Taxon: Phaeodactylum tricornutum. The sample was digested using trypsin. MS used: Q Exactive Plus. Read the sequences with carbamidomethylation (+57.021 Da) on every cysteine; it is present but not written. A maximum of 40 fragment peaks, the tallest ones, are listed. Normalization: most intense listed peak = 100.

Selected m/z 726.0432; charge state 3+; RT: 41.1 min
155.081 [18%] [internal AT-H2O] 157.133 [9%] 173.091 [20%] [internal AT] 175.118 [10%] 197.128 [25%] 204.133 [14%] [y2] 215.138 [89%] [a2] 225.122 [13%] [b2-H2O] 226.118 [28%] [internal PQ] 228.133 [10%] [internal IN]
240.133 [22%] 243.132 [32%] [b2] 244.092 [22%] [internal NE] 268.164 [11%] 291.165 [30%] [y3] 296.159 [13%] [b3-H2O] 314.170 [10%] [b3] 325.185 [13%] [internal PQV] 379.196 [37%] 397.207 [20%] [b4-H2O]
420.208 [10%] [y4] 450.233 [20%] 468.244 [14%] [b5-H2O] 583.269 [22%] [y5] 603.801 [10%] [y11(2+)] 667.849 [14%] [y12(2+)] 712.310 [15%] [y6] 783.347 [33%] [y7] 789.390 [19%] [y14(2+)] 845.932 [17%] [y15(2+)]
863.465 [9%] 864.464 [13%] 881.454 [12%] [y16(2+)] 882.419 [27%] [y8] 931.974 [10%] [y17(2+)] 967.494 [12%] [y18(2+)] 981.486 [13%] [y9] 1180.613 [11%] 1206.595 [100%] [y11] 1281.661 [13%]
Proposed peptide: ELATAINEKPQVVAEYESGK
Assignment confidence: near certain
Chemical formula: C95H154N24O34
Mass error: +0.8 ppm
Share of listed intensity explained: 78%
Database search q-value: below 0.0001
Protein match: HTH cro/C1-type domain-containing protein (PHATRDRAFT_14374, B7G4K1)
Residues: 66-85
Protein's organism: Phaeodactylum tricornutum
Order not fixed by the main ion series: E1-L2, N7-E8, P10-Q11, G19-K20